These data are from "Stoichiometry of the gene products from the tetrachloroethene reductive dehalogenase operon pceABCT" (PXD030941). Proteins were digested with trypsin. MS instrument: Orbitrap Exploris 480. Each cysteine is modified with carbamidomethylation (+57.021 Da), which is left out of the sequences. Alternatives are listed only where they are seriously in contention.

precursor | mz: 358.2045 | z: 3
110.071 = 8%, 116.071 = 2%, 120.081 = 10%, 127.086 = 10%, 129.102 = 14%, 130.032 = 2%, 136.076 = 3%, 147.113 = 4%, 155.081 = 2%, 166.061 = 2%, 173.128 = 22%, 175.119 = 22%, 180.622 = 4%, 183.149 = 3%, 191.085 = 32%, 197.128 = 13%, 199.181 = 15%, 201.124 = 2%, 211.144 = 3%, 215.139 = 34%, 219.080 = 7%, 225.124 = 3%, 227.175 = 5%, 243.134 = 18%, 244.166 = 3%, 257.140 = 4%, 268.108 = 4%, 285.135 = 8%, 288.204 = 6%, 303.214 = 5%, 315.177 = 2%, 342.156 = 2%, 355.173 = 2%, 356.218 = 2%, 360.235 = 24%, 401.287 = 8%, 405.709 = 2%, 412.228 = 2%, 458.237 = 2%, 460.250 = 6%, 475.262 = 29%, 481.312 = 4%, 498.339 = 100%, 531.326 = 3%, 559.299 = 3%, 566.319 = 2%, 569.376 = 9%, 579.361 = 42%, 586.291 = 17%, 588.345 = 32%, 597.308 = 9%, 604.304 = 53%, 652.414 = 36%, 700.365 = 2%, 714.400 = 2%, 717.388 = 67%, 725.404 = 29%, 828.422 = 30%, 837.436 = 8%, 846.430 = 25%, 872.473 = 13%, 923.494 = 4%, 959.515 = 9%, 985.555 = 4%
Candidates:
1) ILELEDGKR (confidence 99%)
PTMs: none
Calculated monoisotopic mass: 1071.5924 Da
Error: -0.7 ppm
Bond coverage: 8 of 8
Residues the ladder does not order: none
Peak assignments:
175.12 → y1
303.21 → y2
360.24 → y3
180.62 → y3++
475.26 → y4
604.30 → y5
717.39 → y6
846.43 → y7
959.52 → y8
227.18 → b2
356.22 → b3
458.24 → y4-NH3
586.29 → y5-H2O
700.37 → y6-NH3
828.42 → y7-H2O
199.18 → a2